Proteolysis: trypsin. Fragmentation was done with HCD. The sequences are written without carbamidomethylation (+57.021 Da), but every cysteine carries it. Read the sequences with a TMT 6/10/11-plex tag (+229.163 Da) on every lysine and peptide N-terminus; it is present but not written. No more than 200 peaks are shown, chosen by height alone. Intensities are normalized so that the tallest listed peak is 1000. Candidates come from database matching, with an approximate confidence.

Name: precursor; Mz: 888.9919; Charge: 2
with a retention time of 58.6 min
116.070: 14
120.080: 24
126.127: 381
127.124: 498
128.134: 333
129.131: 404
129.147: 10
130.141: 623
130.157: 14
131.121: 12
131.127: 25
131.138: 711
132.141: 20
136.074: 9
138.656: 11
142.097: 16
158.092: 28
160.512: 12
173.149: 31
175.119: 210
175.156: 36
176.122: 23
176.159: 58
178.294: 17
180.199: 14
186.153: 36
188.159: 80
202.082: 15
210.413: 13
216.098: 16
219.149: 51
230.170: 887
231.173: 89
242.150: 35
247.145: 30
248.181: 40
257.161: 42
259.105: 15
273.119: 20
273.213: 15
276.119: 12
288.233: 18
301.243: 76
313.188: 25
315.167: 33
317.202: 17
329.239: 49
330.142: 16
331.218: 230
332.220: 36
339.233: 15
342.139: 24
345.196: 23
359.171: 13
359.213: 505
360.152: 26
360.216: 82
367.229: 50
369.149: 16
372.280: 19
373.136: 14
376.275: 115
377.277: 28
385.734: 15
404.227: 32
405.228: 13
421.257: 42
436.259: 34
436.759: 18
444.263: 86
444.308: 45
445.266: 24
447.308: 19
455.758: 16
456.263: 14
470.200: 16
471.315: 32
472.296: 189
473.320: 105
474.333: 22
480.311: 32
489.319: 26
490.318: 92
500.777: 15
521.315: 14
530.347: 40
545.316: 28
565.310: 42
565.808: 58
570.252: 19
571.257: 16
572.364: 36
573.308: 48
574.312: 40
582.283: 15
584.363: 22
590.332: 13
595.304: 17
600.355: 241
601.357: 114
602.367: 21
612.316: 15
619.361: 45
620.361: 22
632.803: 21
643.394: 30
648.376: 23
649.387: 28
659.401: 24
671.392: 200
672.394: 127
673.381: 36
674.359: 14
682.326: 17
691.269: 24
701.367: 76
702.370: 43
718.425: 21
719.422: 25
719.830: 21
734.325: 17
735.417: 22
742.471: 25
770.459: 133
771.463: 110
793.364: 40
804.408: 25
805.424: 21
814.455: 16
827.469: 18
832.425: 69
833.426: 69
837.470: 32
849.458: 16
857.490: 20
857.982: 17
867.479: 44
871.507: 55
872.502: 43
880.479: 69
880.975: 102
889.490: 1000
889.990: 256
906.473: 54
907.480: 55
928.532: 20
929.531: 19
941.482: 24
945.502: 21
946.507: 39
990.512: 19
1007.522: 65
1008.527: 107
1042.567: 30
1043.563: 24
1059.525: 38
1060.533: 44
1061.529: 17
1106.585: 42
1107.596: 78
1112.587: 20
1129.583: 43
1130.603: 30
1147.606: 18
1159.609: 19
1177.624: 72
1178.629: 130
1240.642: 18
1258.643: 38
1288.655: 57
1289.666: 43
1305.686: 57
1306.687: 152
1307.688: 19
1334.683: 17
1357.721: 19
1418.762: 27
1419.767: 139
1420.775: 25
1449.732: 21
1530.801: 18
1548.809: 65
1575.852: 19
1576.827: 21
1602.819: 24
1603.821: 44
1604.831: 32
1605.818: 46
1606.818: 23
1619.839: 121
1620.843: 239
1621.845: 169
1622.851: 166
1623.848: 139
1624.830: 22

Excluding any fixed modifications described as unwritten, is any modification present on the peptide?
No, none.

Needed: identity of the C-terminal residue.
R, that is, arginine.

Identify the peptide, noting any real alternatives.
EIQAVTGNSQVFVR
Confidence: high, 99%
Other contenders: none found

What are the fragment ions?
230.170 = tag ion, 131.138 = reporter, 130.141 = reporter, 359.213 = b1, 127.124 = reporter, 129.131 = reporter, 126.127 = reporter, 128.134 = reporter, 600.355 = b3, 331.218 = a1, 175.119 = y1, 671.392 = b4, 472.296 = b2, 770.459 = b5, 672.394 = b4 isotope, 601.357 = b3 isotope, 771.463 = b5 isotope, 880.975 = precursor-NH3++ isotope, 231.173 = tag ion isotope, 360.216 = b1 isotope, 701.367 = y13-NH3++, 1177.624 = y11, 832.425 = y7-NH3, 833.426 = y7-NH3 isotope, 880.479 = precursor-NH3++, 1007.522 = y9, 1305.686 = y12, 1288.655 = y12-NH3, 907.480 = y8 isotope, 871.507 = b6, 906.473 = y8, 444.308 = a2, 1289.666 = y12-NH3 isotope, 421.257 = y3, 1106.585 = y10, 257.161 = y2-NH3, 332.220 = a1 isotope, 572.364 = a3, 315.167 = int(SQV), 404.227 = y3-NH3, 643.394 = a4, 1042.567 = b8, 158.092 = y1-NH3, 1418.762 = y13, 360.152 = int(TGNS), 313.188 = int(IQA), 120.080 = Imm-F, 1043.563 = b8 isotope, 176.122 = y1 isotope, 648.376 = y5, 735.417 = y6, 1112.587 = b9-NH3, 273.119 = int(TGN), 928.532 = b7, 132.141 = reporter isotope, 929.531 = b7 isotope, 990.512 = y9-NH3, 1159.609 = y11-H2O, 1240.642 = b10-NH3, 849.458 = y7, 330.142 = int(NSQ), 259.105 = int(GNS), 405.228 = y3-NH3 isotope

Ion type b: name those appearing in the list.
b1, b2, b3, b4, b5, b6, b7 and b8.

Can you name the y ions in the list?
y1, y3, y5, y6, y7, y8, y9, y10, y11, y12 and y13.

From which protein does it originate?
Retinol dehydrogenase 11 (Rdh11, Q9QYF1, Mus musculus), residues 81 to 94.